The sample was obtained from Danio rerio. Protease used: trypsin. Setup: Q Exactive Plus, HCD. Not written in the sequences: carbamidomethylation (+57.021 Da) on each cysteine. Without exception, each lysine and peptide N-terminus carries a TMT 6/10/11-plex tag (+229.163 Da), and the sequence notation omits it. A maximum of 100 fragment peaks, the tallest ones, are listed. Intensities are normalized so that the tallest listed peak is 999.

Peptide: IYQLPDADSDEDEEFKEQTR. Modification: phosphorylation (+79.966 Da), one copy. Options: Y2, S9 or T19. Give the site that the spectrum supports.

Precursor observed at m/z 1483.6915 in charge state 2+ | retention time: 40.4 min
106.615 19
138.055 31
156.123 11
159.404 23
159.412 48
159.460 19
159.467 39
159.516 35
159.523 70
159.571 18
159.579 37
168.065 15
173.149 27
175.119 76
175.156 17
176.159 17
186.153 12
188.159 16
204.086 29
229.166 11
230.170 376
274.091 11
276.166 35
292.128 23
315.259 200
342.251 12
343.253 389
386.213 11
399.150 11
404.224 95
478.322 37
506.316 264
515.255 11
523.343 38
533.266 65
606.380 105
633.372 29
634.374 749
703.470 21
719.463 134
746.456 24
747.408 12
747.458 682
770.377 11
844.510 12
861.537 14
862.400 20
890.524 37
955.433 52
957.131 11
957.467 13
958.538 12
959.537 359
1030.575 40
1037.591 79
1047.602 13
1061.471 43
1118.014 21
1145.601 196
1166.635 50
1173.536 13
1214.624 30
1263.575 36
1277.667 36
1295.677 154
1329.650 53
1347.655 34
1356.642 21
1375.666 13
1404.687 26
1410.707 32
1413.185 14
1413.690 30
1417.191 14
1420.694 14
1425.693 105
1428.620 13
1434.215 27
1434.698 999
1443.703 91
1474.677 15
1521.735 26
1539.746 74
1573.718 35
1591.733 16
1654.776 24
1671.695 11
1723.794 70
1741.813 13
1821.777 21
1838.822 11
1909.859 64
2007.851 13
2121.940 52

S9 accounts for b(3) at 634.374, b(4) at 747.458 and b(6) at 959.537, which Y2 cannot do. Checked against y(3) at 404.224, y(6) at 1037.591 and y(8) at 1295.677: S9 fits, no fit for T19. site: S9 | peptide: IYQLPDADS(+79.97)DEDEEFKEQTR.

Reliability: secure
Annotation:
175.12,y(1)
230.17,whole tag
276.17,y(2)
292.13,int. YQ
315.26,a(1)
343.25,b(1)
386.21,y(3)-18
399.15,int. PDAD
404.22,y(3)
478.32,a(2)
506.32,b(2)
515.26,y(4)-18
533.27,y(4)
606.38,a(3)
634.37,b(3)
719.46,a(4)
747.46,b(4)
770.38,y(10)^2+
844.51,b(5)
862.40,y(12)-98^2+
890.52,y(5)
955.43,y(14)-98^2+
959.54,b(6)
1030.58,b(7)
1037.59,y(6)
1061.47,y(16)-98^2+
1118.01,y(17)-98^2+
1145.60,b(8)
1166.64,y(7)
1214.62,b(9)-98
1263.58,y(19)-98^2+
1277.67,y(8)-18
1295.68,y(8)
1329.65,b(10)-98
1410.71,y(9)
1434.70,p-98^2+
1474.68,p-18^2+
1521.74,y(10)-18
1539.75,y(10)
1573.72,b(12)-98
1654.78,y(11)
1671.70,b(12)
1723.79,y(12)-98
1821.78,y(12)
1838.82,y(13)-98
1909.86,y(14)-98
2007.85,y(14)
2121.94,y(16)-98